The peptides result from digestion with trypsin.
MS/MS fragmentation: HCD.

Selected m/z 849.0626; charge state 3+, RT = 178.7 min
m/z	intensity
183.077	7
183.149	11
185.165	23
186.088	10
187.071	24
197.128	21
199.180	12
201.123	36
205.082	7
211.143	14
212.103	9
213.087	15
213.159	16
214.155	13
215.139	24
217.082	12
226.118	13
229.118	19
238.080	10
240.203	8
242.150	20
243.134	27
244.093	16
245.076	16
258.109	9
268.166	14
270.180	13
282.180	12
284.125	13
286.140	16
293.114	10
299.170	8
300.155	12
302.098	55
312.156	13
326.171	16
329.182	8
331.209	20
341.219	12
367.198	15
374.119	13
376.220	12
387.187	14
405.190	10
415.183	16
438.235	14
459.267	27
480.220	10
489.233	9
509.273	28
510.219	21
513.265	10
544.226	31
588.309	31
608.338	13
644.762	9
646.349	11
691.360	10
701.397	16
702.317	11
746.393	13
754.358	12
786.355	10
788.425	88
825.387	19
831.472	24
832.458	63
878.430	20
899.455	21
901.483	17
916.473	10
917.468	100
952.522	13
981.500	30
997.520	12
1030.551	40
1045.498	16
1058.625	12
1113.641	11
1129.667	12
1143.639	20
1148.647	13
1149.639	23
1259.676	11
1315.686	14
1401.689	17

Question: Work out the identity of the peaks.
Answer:
331.209 y3
459.267 y4
588.309 y5
701.397 y6
788.425 y7
917.468 y8
1030.551 y9
1143.639 y10
1315.686 y12
187.071 b2
302.098 b3
415.183 b4
544.226 b5
786.355 b7
899.455 y8-H2O
387.187 a4
244.093 internal AGD
258.109 internal EAG
286.140 internal GDL
300.155 internal ADI
374.119 internal EED

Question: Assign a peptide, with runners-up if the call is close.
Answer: DADIEIEEDEAGDLLESIEQGVR
Est. probability: 99%